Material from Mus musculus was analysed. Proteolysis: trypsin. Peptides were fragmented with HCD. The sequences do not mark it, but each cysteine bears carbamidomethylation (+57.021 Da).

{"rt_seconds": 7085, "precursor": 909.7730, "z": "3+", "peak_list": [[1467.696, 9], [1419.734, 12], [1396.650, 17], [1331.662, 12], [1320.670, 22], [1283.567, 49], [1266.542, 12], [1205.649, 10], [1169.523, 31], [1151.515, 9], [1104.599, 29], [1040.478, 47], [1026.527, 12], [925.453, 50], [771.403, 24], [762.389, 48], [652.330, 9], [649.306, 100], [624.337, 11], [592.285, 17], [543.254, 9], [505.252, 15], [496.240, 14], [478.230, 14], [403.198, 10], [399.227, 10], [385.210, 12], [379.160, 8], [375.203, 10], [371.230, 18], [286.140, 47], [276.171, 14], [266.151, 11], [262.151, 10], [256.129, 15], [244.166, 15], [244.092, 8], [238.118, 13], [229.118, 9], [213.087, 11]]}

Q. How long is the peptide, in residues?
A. The peptide is 25 residues long.

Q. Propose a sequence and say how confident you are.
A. FKPDPSVPSAFSALNEDYIGSGWSR
Confidence in the match: 0.99

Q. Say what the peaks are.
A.
y2 +SR: 262.151
y4 +GW: 505.252
y5 +S: 592.285
y6 +G: 649.306
y7 +I: 762.389
y8 +Y: 925.453
y9 +D: 1040.478
y10 +E: 1169.523
y11 +N: 1283.567
y12 +L: 1396.650
y13 +A: 1467.696
b2 +FK: 276.171
b7: 771.403
b10 +PSA: 1026.527
b13 +FSA: 1331.662
y10-H2O: 1151.515
y11-NH3: 1266.542
internal-PD: 213.087
internal-PSA-H2O: 238.118
internal-NE: 244.092
internal-PSA: 256.129
internal-PSAF: 403.198
internal-PDPSV: 496.240
Further peaks fit a co-eluting peptide: LDGLVDTPTGYIESLPK/2 at m/z 909.48, with b2 229.118, y2 244.166, b3 286.140, b4 399.227, y10 1104.599, y11 1205.649, y12 1320.670, y13 1419.734